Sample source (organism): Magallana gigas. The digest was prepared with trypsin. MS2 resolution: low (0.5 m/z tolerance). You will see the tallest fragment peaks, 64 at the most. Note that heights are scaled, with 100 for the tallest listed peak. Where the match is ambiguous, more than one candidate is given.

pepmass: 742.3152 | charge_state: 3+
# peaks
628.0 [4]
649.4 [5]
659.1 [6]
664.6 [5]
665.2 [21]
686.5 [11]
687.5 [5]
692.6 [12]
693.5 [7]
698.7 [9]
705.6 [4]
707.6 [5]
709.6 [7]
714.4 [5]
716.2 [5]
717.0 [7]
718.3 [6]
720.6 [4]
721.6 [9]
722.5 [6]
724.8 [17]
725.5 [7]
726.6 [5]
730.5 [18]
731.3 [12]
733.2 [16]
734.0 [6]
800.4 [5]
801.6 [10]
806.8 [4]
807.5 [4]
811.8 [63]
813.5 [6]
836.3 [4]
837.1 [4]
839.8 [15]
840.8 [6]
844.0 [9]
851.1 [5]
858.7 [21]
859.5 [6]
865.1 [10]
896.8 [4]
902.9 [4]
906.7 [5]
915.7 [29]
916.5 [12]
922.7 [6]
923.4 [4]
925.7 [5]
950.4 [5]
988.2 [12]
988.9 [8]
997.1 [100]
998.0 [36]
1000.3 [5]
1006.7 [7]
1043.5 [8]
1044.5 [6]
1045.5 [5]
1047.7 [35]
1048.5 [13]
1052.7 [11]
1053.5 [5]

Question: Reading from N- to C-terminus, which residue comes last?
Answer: Lysine [K].

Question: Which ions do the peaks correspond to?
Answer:
  665.2 y(15)^3+
  686.5 y(10)^2+
  801.6 y(12)^2+
  858.7 y(13)^2+
  915.7 y(14)^2+
  997.1 y(15)^2+
  1047.7 y(16)^2+

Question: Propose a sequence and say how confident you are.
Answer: {"MTYNNDDYYHTTLWMEK": "99%"}

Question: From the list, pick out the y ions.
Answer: y10, y12, y13, y14, y15 and y16.

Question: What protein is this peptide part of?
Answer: procollagen-proline 4-dioxygenase (A0A8W8ILA0), residues 173 to 189 (shared; other genes: 2).

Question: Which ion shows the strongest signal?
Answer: m/z 997.1: y(15)^2+, the last 15 residues (YNNDDYYHTTLWMEK), charge 2+.

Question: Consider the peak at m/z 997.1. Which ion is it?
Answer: The ion y(15)^2+ gives the peak at m/z 997.1; it corresponds to the last 15 residues (YNNDDYYHTTLWMEK), charge 2+.